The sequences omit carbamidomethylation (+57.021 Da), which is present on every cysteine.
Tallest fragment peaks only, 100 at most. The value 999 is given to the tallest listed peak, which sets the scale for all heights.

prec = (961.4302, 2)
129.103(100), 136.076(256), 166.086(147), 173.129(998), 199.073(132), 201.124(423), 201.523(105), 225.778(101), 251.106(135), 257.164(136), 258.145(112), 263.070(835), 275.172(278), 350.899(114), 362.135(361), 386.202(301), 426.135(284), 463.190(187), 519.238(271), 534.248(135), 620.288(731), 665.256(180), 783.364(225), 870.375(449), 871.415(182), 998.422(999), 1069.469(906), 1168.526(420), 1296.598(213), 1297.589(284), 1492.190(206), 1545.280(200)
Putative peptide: TVM(+15.99)DYGAVAGASYTDEQK
Estimated probability: 0.99
Modifications: oxidation on M3; Elemental formula: C81H124N20O32S; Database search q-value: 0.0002; Source protein: Flagellar filament outer layer protein (flaA, S6A3W7); Observed mass: 1920.846 Da; Residues the ladder does not order: T1-V2, M3-D4, G6-A7, A9-A11, D15-E16, Q17-K18
Peaks accounted for:
  129.103 y1-H2O+
  136.076 Imm-Y
  173.129 a2+
  201.124 b2+
  258.145 y2-NH3+
  263.070 int(M(+15.99)D)
  275.172 y2+
  362.135 int(VM(+15.99)D)
  386.202 y3-H2O+
  426.135 int(M(+15.99)DY)
  463.190 b4+
  519.238 y4+
  620.288 y5+
  665.256 b6-H2O+
  783.364 y6+
  870.375 y7+
  1069.469 y10+
  1168.526 y11+
  1296.598 y13+

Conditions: Experimental condition: organism: Treponema pedis; material: cell pellet. Protease used: trypsin. Data acquired on Q Exactive.